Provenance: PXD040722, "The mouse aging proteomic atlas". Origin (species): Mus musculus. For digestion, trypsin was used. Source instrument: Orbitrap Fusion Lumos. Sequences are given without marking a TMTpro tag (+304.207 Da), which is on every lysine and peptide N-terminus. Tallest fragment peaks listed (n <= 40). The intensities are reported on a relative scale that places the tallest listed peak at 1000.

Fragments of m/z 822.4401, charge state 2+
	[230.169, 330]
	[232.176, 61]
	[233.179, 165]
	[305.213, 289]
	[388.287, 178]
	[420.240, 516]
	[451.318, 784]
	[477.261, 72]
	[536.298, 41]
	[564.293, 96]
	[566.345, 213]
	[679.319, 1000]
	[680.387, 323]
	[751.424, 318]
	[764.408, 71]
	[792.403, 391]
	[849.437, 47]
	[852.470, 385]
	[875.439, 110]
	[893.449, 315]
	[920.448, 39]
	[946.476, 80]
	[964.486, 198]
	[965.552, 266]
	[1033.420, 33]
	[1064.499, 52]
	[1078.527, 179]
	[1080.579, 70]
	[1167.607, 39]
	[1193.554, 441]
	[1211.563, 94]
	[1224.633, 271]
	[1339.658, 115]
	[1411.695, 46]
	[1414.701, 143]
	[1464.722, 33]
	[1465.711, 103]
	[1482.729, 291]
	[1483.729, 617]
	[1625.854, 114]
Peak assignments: 679.32: b4; 451.32: y1; 420.24: b1; 1193.55: b9; 792.40: b5; 852.47: y5; 680.39: y3; 751.42: y4; 893.45: b6; 305.21: intact tag; 1224.63: y9; 965.55: y6; 566.35: y2; 964.49: b7; 1078.53: b8; 875.44: b6-H2O; 564.29: b3; 946.48: b7-H2O; 477.26: b2; 764.41: a5; 1080.58: y7; 536.30: a3; 1167.61: y8
Top candidate: DGSDITANDK
Est. probability: 99%
Formula: C56[13C]14H116N14[15N]4O26
Calculated monoisotopic mass: 1642.8659 Da
Intensity explained: 72%
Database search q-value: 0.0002
Protein's organism: Mus musculus
Observed mass: 1642.866 Da